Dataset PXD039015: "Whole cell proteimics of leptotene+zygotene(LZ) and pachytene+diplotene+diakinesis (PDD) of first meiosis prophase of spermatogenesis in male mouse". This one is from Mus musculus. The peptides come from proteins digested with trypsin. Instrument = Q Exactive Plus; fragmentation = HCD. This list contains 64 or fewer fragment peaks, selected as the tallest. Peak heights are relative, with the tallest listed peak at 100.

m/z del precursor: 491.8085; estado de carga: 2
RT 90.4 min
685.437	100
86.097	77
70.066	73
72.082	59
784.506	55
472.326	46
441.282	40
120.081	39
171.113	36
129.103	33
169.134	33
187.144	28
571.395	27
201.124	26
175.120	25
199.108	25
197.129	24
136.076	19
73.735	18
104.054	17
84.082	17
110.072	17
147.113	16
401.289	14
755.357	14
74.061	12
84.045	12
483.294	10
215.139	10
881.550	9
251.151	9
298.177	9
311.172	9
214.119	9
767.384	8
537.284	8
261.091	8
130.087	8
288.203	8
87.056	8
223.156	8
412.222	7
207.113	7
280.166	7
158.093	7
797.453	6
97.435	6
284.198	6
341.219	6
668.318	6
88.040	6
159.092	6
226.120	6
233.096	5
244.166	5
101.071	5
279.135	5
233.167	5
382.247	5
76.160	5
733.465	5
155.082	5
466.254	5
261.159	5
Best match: TPVNVALIR (prob. 0.99)
Modified residues: none
Formula: C44H79N13O12
Share of listed intensity explained: 63%
Bonds covered: 8 of 8
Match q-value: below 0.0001
Source protein: Muscleblind-like protein 3 (Mbnl3, Q8R003)
Protein positions: 2-10
Order taken from the database: none
Marked peaks: 175.120 is y1 +R | 288.203 is y2 +I | 401.289 is y3 +L | 472.326 is y4 +A | 571.395 is y5 +V | 685.437 is y6 +N | 784.506 is y7 +V | 441.282 is y8++ +P | 199.108 is b2 +TP | 298.177 is b3 +V | 412.222 is b4 +N | 158.093 is y1-NH3 | 280.166 is b3-H2O | 74.061 is a1 | 171.113 is a2 | 483.294 is p-NH3++ | 169.134 is int. PV-CO | 197.129 is int. PV | 214.119 is int. VN | 284.198 is int. VAL | 311.172 is int. PVN | 70.066 is imm(P) | 72.082 is imm(V) | 86.097 is imm(L/I) | 87.056 is imm(N)